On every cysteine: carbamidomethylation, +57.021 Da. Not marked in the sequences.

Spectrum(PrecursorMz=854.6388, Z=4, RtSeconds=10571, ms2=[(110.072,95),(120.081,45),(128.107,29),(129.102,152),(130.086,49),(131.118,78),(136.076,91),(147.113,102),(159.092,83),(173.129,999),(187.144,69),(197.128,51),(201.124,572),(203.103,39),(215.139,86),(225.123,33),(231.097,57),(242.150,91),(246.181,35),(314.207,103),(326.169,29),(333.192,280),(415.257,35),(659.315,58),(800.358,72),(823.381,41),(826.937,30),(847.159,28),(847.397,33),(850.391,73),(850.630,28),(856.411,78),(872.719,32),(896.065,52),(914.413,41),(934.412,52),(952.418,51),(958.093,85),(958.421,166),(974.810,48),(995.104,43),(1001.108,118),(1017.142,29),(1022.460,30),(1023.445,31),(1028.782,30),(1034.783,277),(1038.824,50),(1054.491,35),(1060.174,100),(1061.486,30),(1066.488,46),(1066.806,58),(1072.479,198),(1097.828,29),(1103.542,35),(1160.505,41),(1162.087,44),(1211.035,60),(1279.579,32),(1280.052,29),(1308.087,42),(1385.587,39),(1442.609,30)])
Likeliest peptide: SLLTEADAGHTEFTDEVYQNESRYPGGDWK
Conf.: 0.99
Alternatives: -
PTMs: none
Chemical formula: C149H215N39O54
Monoisotopic mass: 3414.5277 Da
Share of listed intensity explained: 77%
Bonds covered: 17 of 29
Protein: Myoferlin (MYOF, Q9NZM1)
Position in protein: 918-947
Taxon: Homo sapiens
Observed mass: 3414.526 Da
Stretches of unproven order: S1-L2, E12-F13, T14-D15, E16-V17, Y18-Q19, N20-Y24, P25-D28
Fragment matches:
ion	m/z
y1	147.113
y2	333.192
y6	659.315
y13^2	800.358
y15^2	914.413
y17^2	1022.460
y19^2	1160.505
y20^2	1211.035
y21^2	1279.579
y22^2	1308.087
y23^3	896.065
y24^3	934.412
y25^3	958.093
y26^3	1001.108
y27^3	1034.783
y28^3	1072.479
b2	201.124
b3	314.207
b4	415.257
b19^2	1054.491
y1-H2O	129.102
y1-NH3	130.086
a2	173.129
prec-NH3^4	850.391
int(LT-CO)	187.144
int(LT-H2O)	197.128
int(TE-CO)	203.103
int(LT)	215.139
int(TE)	231.097
H immonium	110.072
F immonium	120.081
Y immonium	136.076
W immonium	159.092
y25^3 M+1	958.421

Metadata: In terms of species, the sample is from Homo sapiens. Recorded for this sample: material: cells; extract: HLA class I bound peptides (immunoprecipitation); fraction: SCX fraction 2. Fragmentation | HCD.